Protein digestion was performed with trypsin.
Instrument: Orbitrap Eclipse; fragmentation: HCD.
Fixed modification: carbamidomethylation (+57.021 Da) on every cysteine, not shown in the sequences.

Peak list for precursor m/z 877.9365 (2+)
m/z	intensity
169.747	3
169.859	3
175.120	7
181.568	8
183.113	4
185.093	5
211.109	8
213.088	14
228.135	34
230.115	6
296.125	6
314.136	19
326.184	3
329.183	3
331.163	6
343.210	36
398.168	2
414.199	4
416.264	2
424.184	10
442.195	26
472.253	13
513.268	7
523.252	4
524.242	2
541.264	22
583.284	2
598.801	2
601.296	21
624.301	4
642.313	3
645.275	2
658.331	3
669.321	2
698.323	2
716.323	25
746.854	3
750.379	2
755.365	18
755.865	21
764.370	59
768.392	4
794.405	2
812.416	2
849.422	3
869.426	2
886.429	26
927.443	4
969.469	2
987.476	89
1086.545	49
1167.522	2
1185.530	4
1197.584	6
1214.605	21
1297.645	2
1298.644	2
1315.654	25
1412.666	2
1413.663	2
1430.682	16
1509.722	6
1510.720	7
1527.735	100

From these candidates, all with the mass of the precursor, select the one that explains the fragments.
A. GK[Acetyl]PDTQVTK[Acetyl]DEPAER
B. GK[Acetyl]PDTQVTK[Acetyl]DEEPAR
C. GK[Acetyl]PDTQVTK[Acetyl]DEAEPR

Candidate B, GK[Acetyl]PDTQVTK[Acetyl]DEEPAR. Matches among the b and y ions: 20 for A, 23 for B and 20 for C.

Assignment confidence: 90%
Assignments: 1527.735 y13; 987.476 y8; 764.370 y13++; 1086.545 y9; 343.210 y3; 228.135 b2; 886.429 y7; 442.195 int PDTQ; 1315.654 y11; 716.323 y6; 541.264 b5; 1214.605 y10; 755.865 y13-NH3++; 601.296 y5; 314.136 int PDT; 755.365 b13++; 1430.682 y12; 213.088 int PD; 472.253 y4; 211.109 b2-NH3; 513.268 a5; 175.120 y1; 1510.720 y13-NH3; 1509.722 b13; 230.115 int TQ; 1197.584 y10-NH3; 296.125 int PDT-H2O; 185.093 int PD-CO; 523.252 b5-H2O; 768.392 b7; 642.313 b11++; 658.331 y11++; 326.184 y3-NH3; 329.183 int TQV; 849.422 y14++; 1413.663 y12-NH3; 969.469 y8-H2O; 598.801 y10-H2O++; 583.284 y5-H2O; 750.379 b7-H2O; 1298.644 y11-H2O 13C; 669.321 b6; 1297.645 y11-H2O; 524.242 b5-NH3; 1412.666 b12